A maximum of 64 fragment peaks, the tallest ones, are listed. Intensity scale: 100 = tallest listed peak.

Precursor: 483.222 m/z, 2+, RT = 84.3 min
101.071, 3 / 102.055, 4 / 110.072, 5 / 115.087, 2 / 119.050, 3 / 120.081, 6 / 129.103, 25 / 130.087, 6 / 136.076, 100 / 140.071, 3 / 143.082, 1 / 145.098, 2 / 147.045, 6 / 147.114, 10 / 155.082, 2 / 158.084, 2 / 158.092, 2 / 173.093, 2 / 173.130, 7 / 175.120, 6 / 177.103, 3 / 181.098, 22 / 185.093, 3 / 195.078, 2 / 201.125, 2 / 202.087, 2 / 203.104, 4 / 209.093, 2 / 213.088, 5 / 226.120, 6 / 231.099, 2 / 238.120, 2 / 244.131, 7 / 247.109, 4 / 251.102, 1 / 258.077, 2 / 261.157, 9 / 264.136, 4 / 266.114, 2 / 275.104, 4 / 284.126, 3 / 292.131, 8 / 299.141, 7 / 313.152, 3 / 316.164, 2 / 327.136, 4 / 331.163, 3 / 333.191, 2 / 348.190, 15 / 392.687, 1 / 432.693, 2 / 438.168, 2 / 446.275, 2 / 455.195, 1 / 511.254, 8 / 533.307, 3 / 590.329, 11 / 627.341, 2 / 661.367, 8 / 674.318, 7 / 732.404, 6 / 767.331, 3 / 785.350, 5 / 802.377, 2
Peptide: YQYYSNK
ID confidence: secure
Modifications: none
Matched intensity: 59%
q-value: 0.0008
Measured neutral mass: 964.429 Da
Interpreted peaks: 147.114 y1; 261.157 y2; 348.190 y3; 511.254 y4; 674.318 y5; 802.377 y6; 292.131 b2; 455.195 b3; 129.103 y1-H2O; 130.087 y1-NH3; 244.131 y2-NH3; 331.163 y3-NH3; 785.350 y6-NH3; 392.687 y6-H2O++; 275.104 b2-NH3; 438.168 b3-NH3; 264.136 a2; 251.102 int. YS; 299.141 int. YY-CO; 327.136 int. YY; 101.071 imm. Q; 136.076 imm. Y

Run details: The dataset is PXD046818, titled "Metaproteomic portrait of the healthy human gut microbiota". The sample: organism: human gut metagenome; material: feces; clinical group: healthy. Digestion enzyme: trypsin. Fragmentation: HCD; instrument: orbitrap.